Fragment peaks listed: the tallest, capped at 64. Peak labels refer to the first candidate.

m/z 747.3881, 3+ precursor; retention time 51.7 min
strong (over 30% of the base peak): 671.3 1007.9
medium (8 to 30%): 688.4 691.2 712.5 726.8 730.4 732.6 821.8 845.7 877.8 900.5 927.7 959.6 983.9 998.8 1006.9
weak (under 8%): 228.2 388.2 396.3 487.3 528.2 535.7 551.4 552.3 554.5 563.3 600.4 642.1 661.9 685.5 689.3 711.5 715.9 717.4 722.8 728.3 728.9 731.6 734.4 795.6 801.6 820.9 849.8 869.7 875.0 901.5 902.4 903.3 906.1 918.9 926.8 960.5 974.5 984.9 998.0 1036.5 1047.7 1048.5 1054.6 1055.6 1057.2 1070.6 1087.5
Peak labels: y4 551.4 | y5 688.4 | y6 801.6 | y8 959.6 | y9 1087.5 | y16^2 877.8 | y18^2 1006.9 | b2 228.2 | b3 388.2 | b4 487.3 | b5 600.4 | b8 900.5 | b10 1054.6 | b16^2 845.7 | b18^2 983.9 | y9-17 1070.6 | y12^2 or y5-17 671.3 | y5 M+1 689.3 | b8 M+1 901.5 | y8 M+1 960.5
First choice: [Carbamidomethyl]-AVC[Carbamidomethyl]VLKGDGPVQGTIHFEQK
Chance of being right: 70%
Observed mass: 2239.142 Da

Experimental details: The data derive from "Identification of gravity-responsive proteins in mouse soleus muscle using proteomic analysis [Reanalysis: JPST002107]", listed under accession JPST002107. The material is from Mus musculus. Protease used: trypsin. The peptide ions were fragmented by CID; the mass spectrometer was LTQ Orbitrap Elite. Low-resolution MS/MS; allow 0.5 m/z on fragment masses.